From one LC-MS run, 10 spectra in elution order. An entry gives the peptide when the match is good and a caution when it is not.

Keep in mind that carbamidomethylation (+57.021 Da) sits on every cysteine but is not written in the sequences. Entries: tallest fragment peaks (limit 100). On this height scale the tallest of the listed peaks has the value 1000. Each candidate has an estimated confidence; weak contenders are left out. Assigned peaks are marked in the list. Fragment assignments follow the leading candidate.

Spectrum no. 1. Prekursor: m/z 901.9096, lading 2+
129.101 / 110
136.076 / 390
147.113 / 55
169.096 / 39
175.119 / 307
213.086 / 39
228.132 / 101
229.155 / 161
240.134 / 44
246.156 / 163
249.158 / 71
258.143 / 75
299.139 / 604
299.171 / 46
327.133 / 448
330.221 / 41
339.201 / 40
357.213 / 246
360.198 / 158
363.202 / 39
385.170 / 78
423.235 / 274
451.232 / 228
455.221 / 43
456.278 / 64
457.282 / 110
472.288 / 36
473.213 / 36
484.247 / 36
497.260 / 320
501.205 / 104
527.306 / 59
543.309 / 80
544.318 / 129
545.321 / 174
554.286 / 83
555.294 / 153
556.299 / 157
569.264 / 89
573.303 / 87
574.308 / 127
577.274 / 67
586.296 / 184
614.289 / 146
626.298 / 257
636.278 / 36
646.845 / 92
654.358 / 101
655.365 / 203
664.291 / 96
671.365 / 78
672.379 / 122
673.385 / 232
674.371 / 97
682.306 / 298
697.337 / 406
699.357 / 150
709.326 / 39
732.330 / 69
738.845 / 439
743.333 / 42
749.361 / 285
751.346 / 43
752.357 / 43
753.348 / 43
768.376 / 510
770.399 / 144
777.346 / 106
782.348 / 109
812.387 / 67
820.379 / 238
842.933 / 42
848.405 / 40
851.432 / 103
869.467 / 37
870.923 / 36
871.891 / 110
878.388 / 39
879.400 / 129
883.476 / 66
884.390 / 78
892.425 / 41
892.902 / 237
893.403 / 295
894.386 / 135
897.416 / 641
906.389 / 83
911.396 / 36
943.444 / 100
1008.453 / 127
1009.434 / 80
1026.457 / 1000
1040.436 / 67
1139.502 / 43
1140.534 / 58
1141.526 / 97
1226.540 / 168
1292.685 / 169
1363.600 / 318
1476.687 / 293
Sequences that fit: unassigned

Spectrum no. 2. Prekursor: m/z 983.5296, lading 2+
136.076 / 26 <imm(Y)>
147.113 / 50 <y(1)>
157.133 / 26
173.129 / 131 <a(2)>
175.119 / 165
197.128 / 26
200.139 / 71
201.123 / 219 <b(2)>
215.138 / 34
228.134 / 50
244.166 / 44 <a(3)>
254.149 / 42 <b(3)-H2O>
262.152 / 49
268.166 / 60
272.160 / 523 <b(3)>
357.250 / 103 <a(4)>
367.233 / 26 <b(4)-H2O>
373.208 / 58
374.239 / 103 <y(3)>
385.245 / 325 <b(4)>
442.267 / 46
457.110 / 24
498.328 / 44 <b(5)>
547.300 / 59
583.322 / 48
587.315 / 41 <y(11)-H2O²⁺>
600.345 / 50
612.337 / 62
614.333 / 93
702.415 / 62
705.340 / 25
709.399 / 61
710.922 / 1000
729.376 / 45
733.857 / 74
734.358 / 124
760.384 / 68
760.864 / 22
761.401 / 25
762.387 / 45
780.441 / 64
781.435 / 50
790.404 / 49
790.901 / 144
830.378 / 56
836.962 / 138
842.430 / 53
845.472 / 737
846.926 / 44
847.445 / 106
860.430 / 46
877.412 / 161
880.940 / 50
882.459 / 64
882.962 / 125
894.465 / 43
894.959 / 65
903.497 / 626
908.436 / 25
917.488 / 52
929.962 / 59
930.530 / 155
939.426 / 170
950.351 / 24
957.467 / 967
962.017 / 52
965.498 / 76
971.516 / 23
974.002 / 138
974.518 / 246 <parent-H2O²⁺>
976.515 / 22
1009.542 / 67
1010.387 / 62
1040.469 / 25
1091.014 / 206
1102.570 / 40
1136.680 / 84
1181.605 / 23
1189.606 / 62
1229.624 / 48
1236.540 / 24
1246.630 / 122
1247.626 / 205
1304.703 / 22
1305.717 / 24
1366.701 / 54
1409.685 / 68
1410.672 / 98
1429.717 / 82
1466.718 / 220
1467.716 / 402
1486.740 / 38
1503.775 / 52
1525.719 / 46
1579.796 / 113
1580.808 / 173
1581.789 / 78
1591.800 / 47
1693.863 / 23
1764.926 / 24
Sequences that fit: {"TVAIIGYGSQGH[Oxidation]AHALNLK": 0.15, "TVAIIGYGSQGHAH[Oxidation]ALNLK": 0.15, "none of these": 0.70}
Localization is not certain.

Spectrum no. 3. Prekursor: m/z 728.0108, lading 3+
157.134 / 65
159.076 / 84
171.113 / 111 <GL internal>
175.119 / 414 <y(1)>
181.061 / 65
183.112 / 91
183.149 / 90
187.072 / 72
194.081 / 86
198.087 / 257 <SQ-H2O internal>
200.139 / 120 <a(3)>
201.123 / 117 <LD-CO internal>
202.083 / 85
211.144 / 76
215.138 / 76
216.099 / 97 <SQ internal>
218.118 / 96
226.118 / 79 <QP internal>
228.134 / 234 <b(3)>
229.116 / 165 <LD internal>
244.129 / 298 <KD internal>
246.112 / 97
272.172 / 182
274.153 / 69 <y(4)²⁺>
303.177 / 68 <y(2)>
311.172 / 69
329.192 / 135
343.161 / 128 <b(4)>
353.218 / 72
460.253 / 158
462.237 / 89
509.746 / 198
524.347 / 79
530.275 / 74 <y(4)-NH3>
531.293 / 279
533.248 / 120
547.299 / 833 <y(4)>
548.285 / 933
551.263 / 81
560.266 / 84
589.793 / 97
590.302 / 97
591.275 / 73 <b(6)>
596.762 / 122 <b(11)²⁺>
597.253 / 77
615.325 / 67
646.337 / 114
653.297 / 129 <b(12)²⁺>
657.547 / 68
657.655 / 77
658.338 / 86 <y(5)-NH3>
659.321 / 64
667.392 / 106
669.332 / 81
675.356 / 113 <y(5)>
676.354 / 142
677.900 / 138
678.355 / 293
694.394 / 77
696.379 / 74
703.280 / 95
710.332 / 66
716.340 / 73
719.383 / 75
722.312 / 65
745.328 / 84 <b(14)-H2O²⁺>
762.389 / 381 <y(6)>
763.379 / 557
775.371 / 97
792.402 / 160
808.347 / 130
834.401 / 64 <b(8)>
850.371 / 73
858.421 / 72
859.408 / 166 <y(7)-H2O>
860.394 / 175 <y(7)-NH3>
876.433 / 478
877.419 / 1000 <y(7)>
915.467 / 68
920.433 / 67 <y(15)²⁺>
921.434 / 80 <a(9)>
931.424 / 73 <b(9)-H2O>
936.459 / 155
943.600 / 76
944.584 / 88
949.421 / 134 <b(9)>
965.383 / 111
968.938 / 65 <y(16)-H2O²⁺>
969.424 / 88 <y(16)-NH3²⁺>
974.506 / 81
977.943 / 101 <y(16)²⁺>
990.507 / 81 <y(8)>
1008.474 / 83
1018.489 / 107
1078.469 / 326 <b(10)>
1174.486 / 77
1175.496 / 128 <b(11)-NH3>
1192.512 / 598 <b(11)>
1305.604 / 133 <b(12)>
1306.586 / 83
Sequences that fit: {"GGLDFTKDDENIN[Deamidated]SQPFQR": 0.45, "GGLDFTKDDENINSQ[Deamidated]PFQR": 0.30, "GGLDFTKDDENINSQPFQR selected as M+1": 0.10, "none of these": 0.15}

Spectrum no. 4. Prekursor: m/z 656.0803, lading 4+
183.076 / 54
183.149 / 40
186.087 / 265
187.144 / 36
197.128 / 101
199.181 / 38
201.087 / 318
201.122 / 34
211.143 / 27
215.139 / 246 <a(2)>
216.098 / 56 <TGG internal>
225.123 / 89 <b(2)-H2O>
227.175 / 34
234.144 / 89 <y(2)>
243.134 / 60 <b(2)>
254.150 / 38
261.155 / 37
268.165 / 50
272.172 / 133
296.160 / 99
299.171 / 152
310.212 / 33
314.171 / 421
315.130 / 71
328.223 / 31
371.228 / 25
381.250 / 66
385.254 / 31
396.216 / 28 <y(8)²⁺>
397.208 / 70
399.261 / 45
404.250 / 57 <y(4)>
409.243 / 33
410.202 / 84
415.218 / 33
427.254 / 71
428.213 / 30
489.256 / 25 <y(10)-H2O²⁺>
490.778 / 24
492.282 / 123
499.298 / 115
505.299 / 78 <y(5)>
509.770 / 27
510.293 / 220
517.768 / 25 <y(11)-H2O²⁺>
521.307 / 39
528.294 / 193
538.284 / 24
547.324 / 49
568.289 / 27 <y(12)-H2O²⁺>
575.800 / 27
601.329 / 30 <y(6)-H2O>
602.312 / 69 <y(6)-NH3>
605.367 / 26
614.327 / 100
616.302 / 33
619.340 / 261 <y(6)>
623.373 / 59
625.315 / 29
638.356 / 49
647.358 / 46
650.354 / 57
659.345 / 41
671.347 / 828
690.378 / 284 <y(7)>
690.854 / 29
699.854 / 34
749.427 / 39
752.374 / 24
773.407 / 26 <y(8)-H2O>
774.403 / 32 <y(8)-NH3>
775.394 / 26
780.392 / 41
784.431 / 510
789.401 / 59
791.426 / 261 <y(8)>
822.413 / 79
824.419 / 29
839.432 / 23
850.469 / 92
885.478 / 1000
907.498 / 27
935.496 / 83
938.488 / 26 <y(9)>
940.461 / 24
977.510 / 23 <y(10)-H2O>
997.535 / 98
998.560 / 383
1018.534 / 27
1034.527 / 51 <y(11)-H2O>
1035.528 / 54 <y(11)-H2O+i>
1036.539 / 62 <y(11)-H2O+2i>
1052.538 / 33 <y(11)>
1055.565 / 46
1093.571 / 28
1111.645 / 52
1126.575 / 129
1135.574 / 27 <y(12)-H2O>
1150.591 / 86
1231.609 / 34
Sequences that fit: {"ELN[Deamidated]QPIIM[Oxidation]HDFITGGFTANTGLSK": 0.65, "ELNQ[Deamidated]PIIM[Oxidation]HDFITGGFTANTGLSK": 0.10, "ELNQPIIM[Oxidation]HDFITGGFTANTGLSK selected as M+1": 0.10}
Either deamidation, or the instrument picked a heavier isotope.

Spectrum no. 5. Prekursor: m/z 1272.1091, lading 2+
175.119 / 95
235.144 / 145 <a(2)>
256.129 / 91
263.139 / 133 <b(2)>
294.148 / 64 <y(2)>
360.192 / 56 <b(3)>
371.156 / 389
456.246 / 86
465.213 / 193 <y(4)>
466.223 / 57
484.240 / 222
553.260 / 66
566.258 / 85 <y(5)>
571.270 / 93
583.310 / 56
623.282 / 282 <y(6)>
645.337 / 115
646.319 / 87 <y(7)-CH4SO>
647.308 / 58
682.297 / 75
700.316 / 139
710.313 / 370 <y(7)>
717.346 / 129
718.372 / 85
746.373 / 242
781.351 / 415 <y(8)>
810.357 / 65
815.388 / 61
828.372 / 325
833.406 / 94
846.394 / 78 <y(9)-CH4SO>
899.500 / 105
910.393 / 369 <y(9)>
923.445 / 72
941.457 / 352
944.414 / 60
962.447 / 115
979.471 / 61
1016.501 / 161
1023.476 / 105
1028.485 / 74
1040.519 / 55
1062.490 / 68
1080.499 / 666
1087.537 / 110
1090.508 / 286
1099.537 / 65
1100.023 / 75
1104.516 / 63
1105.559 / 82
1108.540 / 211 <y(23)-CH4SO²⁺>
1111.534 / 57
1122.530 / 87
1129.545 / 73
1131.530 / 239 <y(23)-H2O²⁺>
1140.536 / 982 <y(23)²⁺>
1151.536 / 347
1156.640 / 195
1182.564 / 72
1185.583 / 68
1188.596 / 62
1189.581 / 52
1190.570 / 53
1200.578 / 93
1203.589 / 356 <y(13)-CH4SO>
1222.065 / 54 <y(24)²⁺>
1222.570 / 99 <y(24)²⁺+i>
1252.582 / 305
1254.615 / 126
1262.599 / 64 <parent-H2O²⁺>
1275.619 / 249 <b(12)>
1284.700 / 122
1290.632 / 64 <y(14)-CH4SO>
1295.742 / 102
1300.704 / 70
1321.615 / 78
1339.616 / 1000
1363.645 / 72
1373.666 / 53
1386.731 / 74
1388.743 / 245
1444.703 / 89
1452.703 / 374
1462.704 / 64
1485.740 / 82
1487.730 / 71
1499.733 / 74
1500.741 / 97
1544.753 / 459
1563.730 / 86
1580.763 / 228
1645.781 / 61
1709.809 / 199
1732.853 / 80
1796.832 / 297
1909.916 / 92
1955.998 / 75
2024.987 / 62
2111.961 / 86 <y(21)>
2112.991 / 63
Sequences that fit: {"VYPAADLSEQ[Deamidated]ISTAGKEASGTGNM[Oxidation]K selected as M+1": 0.90}
Modifications: deamidation on Q10 and oxidation on M24
Cleavages seen: 12 of 24
Residues whose order the peaks leave open: A5-S12, T13-K16, G22-N23, M24-K25

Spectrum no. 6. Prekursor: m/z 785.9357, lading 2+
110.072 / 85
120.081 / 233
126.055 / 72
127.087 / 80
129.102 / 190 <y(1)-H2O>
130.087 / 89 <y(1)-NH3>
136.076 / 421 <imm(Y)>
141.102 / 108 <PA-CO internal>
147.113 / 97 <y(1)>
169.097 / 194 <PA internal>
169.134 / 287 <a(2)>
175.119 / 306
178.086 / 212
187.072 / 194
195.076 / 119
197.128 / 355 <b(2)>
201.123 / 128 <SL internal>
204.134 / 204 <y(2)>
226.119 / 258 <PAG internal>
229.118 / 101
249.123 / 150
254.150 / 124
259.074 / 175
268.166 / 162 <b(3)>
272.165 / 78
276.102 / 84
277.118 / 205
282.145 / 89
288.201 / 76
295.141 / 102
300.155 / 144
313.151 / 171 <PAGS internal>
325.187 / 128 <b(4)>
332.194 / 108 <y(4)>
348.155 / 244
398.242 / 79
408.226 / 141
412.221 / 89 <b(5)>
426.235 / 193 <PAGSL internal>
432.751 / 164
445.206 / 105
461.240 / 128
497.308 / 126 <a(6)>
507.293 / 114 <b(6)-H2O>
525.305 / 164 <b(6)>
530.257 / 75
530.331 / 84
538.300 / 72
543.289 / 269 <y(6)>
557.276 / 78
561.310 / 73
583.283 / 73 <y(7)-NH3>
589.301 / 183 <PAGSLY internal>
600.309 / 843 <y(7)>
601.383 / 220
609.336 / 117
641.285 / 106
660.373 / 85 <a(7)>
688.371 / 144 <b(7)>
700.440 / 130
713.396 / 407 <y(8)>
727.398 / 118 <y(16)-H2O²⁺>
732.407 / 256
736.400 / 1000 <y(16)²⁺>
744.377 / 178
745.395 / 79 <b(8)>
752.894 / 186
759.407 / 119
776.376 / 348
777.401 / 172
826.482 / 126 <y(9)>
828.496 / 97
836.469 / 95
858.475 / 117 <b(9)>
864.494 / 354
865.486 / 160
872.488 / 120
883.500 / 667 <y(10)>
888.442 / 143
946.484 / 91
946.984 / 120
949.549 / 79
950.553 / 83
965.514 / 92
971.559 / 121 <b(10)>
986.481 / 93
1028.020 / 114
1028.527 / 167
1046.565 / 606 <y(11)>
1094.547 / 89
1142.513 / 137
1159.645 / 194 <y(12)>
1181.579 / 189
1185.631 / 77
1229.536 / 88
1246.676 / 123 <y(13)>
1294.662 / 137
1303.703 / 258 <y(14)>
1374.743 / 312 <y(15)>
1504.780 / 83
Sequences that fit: {"VPAGSLYGLLGPNGAGK": 0.99}
Modifications: none
Cleavages seen: 14 of 16
Residues whose order the peaks leave open: P12-N13, G14-A15

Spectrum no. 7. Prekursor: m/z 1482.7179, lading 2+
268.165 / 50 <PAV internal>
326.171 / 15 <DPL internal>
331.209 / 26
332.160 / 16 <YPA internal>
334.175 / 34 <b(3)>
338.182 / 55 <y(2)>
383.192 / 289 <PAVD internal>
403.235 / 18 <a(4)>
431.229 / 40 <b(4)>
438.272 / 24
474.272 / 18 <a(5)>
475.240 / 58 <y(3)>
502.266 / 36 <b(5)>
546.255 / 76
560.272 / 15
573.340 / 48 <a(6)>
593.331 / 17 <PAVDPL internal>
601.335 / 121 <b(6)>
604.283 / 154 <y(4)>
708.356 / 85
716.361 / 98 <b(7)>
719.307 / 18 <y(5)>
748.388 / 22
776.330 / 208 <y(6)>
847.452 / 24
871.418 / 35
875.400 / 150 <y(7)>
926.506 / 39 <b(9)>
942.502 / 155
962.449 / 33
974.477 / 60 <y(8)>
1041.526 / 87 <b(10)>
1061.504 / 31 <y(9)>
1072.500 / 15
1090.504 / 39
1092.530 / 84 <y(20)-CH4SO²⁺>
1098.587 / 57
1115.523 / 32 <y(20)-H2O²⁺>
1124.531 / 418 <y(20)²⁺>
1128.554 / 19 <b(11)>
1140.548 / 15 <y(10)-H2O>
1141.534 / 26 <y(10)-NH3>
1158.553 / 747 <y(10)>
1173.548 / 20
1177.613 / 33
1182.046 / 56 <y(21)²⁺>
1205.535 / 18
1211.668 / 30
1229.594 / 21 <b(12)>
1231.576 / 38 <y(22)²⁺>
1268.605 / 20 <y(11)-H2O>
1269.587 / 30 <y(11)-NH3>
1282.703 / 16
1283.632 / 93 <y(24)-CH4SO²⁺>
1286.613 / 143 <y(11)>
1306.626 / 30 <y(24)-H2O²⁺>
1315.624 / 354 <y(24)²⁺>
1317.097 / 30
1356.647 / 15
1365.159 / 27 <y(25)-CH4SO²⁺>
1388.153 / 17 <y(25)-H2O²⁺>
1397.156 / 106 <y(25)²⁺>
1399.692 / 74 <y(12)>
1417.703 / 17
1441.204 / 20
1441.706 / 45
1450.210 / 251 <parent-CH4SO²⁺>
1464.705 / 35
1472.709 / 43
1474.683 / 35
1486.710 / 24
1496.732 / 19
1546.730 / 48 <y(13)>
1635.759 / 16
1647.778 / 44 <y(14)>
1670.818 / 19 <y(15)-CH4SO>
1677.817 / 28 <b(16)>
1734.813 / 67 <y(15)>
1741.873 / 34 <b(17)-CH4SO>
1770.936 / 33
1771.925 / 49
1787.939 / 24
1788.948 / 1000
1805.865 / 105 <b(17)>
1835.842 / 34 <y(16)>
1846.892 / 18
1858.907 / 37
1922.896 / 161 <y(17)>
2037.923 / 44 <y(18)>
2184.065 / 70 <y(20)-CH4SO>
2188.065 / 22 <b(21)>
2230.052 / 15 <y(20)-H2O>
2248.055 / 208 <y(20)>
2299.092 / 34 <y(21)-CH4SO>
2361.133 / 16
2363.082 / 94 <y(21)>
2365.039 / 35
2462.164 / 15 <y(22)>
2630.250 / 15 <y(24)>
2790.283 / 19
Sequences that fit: {"GIYPAVDPLDSTSTM[Oxidation]LQPSVVGDEHYR selected as M+1": 0.99}
Modifications: oxidation on M15
Cleavages seen: 23 of 26
Residues whose order the peaks leave open: G1-I2, P8-L9, Y26-R27

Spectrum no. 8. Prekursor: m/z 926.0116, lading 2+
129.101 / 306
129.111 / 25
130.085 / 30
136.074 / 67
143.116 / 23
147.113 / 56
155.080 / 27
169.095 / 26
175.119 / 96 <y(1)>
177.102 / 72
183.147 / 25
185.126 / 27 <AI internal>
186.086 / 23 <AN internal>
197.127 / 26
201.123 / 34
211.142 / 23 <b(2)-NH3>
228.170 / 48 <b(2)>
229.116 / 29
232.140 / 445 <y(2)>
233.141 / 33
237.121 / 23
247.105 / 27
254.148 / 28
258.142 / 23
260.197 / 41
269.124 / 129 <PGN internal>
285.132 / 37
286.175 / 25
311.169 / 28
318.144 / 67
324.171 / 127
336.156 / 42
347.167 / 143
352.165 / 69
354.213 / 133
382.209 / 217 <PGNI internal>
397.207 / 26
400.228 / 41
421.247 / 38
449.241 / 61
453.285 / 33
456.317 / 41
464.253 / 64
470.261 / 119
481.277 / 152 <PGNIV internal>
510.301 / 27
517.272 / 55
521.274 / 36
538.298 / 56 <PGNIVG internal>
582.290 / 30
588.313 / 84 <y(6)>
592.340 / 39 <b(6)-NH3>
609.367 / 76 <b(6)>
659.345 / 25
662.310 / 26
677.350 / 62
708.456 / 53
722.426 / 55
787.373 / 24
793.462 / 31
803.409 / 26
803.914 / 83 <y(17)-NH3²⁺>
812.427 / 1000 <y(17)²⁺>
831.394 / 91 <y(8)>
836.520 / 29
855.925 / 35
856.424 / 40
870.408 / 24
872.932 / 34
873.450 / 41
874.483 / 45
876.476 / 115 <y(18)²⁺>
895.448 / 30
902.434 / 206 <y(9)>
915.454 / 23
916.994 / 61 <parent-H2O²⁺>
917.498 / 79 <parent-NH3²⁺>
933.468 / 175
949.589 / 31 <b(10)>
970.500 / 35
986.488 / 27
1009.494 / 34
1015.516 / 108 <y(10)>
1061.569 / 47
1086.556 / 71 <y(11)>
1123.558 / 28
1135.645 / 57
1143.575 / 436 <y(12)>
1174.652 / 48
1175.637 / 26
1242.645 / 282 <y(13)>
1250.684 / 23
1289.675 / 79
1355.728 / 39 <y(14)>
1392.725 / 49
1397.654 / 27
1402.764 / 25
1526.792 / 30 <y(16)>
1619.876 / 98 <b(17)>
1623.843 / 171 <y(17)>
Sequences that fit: {"VKPGNIVGAIANES[Formyl]GLAGR": 0.85, "none of these": 0.15}
Modifications: formylation on S14
Cleavages seen: 13 of 18
Residues whose order the peaks leave open: G4-N5, N12-E13, S14-A17

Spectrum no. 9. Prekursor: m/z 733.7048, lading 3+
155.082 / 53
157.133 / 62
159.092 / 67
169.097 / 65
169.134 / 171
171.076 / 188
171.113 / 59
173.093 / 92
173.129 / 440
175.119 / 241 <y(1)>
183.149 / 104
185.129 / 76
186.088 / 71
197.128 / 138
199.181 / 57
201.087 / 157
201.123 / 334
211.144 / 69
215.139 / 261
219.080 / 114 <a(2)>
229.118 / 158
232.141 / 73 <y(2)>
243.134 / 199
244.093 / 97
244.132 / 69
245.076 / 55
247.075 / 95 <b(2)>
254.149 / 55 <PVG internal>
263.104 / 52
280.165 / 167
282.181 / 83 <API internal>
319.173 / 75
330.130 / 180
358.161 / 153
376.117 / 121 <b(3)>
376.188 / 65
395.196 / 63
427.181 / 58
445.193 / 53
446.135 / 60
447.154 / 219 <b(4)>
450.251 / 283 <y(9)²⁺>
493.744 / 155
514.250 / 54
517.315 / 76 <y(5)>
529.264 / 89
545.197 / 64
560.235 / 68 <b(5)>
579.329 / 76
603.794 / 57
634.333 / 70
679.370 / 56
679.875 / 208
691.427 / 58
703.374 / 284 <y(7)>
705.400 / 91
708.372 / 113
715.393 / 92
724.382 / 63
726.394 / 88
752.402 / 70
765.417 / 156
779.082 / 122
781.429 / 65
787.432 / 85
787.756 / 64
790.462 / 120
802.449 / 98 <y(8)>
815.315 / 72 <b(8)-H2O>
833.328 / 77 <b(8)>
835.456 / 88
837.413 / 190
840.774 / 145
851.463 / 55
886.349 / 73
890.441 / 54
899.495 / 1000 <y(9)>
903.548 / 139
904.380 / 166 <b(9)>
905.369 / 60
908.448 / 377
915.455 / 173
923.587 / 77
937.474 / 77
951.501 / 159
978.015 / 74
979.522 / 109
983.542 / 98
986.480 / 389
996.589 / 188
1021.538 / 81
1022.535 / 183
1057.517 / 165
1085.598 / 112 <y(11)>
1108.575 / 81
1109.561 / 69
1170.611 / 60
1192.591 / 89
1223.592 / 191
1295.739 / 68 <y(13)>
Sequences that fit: {"[Acetyl]-GM[Oxidation]EALDTGAPISVPVGEATLGR": 0.90}
Modifications: acetylation on the N-terminus and oxidation on M2
Cleavages seen: 13 of 21
Residues whose order the peaks leave open: G1-M2, D6-G8, P10-I11, S12-V13, G16-E17, A18-L20

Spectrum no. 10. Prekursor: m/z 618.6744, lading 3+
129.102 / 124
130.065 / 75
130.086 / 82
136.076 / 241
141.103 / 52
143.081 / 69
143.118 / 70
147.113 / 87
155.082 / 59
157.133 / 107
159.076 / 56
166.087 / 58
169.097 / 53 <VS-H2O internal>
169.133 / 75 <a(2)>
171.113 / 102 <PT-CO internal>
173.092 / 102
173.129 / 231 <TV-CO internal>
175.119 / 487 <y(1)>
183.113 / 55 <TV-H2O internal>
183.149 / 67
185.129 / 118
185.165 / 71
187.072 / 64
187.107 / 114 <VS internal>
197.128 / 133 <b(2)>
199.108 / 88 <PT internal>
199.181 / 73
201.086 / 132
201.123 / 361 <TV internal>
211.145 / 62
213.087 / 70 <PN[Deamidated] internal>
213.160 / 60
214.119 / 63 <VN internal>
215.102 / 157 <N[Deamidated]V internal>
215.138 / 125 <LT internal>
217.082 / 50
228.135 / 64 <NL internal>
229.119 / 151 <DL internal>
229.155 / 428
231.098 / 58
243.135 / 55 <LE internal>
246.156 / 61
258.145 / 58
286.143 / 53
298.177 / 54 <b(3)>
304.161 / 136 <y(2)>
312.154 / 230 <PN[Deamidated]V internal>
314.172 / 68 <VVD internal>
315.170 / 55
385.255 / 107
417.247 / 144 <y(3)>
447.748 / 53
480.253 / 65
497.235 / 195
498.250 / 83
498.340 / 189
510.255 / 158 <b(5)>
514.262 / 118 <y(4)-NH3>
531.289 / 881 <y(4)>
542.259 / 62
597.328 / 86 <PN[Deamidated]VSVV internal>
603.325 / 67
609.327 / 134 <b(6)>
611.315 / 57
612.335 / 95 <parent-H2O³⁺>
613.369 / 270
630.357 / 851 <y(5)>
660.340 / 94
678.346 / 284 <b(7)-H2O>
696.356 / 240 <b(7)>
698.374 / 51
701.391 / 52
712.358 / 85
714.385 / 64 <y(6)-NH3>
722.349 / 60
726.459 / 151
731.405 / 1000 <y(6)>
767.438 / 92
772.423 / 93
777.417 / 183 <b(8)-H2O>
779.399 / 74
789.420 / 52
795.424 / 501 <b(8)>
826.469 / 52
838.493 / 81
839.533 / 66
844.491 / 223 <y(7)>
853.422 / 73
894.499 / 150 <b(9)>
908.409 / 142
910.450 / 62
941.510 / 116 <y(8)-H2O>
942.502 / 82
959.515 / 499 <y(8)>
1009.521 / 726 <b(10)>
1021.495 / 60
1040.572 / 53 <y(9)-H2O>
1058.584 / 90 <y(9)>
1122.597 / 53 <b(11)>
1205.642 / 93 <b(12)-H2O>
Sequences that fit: {"VPTPN[Deamidated]VSVVDLTVNLER selected as M+1": 0.90}
Modifications: deamidation on N5
Cleavages seen: 14 of 16
Residues whose order the peaks leave open: V1-P2, P4-N5

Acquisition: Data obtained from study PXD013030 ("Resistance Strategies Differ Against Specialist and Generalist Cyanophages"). Experimental condition: organism: Synechococcus; treatment: cyanophage infection. Enzyme used for proteolysis: trypsin. Note that the data were acquired on Q Exactive with HCD fragmentation.